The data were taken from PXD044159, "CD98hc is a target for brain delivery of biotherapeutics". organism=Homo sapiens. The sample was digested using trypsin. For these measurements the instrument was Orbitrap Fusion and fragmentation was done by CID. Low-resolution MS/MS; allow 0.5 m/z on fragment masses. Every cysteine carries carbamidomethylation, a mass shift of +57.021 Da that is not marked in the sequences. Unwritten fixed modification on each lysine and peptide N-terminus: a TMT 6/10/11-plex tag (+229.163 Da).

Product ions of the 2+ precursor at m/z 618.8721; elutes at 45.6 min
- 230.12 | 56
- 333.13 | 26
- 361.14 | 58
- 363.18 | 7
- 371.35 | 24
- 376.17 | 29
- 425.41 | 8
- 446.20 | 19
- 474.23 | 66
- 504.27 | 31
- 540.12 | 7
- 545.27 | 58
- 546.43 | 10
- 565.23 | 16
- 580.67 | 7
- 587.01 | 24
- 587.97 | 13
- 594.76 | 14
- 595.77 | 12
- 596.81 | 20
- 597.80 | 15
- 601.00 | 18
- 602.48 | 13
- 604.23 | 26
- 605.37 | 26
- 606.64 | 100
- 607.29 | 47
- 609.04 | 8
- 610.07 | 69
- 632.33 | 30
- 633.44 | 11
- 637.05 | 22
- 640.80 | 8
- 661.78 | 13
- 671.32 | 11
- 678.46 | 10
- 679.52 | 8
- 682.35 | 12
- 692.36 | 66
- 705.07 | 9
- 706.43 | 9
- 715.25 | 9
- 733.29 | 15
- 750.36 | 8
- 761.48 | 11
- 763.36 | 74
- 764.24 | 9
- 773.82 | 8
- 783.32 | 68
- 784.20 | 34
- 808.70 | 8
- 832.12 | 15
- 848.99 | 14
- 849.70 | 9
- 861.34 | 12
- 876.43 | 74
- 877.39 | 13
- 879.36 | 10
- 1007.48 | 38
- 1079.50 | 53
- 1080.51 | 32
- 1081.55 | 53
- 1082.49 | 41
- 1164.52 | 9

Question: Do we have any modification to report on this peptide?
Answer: No, there is none to report.

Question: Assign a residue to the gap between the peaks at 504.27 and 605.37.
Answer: The spacing comes out at 101.10. That corresponds to threonine (T), residue mass 101.05.

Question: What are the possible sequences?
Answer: MLASTQK - 0.99

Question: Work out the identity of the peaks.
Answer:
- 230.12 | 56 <n/a>
- 333.13 | 26 <a1>
- 361.14 | 58 <b1>
- 363.18 | 7 <n/a>
- 371.35 | 24 <n/a>
- 376.17 | 29 <y1>
- 425.41 | 8 <n/a>
- 446.20 | 19 <a2>
- 474.23 | 66 <b2>
- 504.27 | 31 <y2>
- 540.12 | 7 <n/a>
- 545.27 | 58 <b3>
- 546.43 | 10 <b3 M+1>
- 565.23 | 16 <n/a>
- 580.67 | 7 <n/a>
- 587.01 | 24 <n/a>
- 587.97 | 13 <n/a>
- 594.76 | 14 <n/a>
- 595.77 | 12 <n/a>
- 596.81 | 20 <n/a>
- 597.80 | 15 <n/a>
- 601.00 | 18 <n/a>
- 602.48 | 13 <n/a>
- 604.23 | 26 <n/a>
- 605.37 | 26 <y3>
- 606.64 | 100 <n/a>
- 607.29 | 47 <n/a>
- 609.04 | 8 <n/a>
- 610.07 | 69 <p-H2O^2>
- 632.33 | 30 <b4>
- 633.44 | 11 <b4 M+1>
- 637.05 | 22 <n/a>
- 640.80 | 8 <n/a>
- 661.78 | 13 <n/a>
- 671.32 | 11 <n/a>
- 678.46 | 10 <n/a>
- 679.52 | 8 <n/a>
- 682.35 | 12 <n/a>
- 692.36 | 66 <y4>
- 705.07 | 9 <n/a>
- 706.43 | 9 <n/a>
- 715.25 | 9 <b5-H2O>
- 733.29 | 15 <b5>
- 750.36 | 8 <n/a>
- 761.48 | 11 <n/a>
- 763.36 | 74 <y5>
- 764.24 | 9 <y5 M+1>
- 773.82 | 8 <n/a>
- 783.32 | 68 <n/a>
- 784.20 | 34 <n/a>
- 808.70 | 8 <n/a>
- 832.12 | 15 <n/a>
- 848.99 | 14 <n/a>
- 849.70 | 9 <n/a>
- 861.34 | 12 <b6>
- 876.43 | 74 <y6>
- 877.39 | 13 <y6 M+1>
- 879.36 | 10 <n/a>
- 1007.48 | 38 <n/a>
- 1079.50 | 53 <n/a>
- 1080.51 | 32 <n/a>
- 1081.55 | 53 <n/a>
- 1082.49 | 41 <n/a>
- 1164.52 | 9 <n/a>

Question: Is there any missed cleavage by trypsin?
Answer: None.

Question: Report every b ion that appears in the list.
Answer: b1, b2, b3, b4, b5 and b6.